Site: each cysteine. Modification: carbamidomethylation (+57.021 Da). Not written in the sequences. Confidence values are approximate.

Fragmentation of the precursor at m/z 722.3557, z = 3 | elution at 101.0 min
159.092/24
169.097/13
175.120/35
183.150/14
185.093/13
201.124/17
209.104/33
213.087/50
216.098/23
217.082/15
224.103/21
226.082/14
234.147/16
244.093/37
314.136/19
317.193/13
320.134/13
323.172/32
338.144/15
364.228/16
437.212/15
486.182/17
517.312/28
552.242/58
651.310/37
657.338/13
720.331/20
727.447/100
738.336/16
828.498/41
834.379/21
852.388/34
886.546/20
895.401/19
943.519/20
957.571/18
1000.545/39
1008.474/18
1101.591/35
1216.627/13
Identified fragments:
| m/z | ion |
|---|---|
| 175.120 | y1 |
| 317.193 | y3 |
| 517.312 | y5 |
| 727.447 | y7 |
| 364.228 | y7^2 |
| 828.498 | y8 |
| 943.519 | y9 |
| 1000.545 | y10 |
| 1101.591 | y11 |
| 1216.627 | y12 |
| 657.338 | y13^2 |
| 209.104 | b2 |
| 338.144 | b3 |
| 437.212 | b4 |
| 552.242 | b5 |
| 651.310 | b6 |
| 738.336 | b7 |
| 852.388 | b8 |
| 320.134 | b3-18 |
| 720.331 | b7-18 |
| 834.379 | b8-18 |
| 185.093 | internal-PD-28 |
| 201.124 | internal-LS |
| 213.087 | internal-PD |
| 217.082 | internal-DT |
| 314.136 | internal-PDT |
| 486.182 | internal-PDTGD |
Peptide candidates: {"HAEVDVSNPDTGDTPLSLAAR": "secure"}
Modifications: none | Elemental formula: C90H145N27O35 | Monoisotopic mass: 2164.0396 Da | Error: +2.6 ppm | Share of listed intensity explained: 73% | Cleavages seen: 16 of 20 | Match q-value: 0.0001 | Taxon: Caenorhabditis elegans | Measured neutral mass: 2164.045 Da | Order taken from the database: H1-A2, P15-L16, S17-L18

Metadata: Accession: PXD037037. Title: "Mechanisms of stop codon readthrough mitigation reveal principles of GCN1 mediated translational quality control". Organisms in this study: Caenorhabditis elegans and Homo sapiens. Protease used: trypsin. MS2 spectra: HCD, acquired on Q Exactive HF.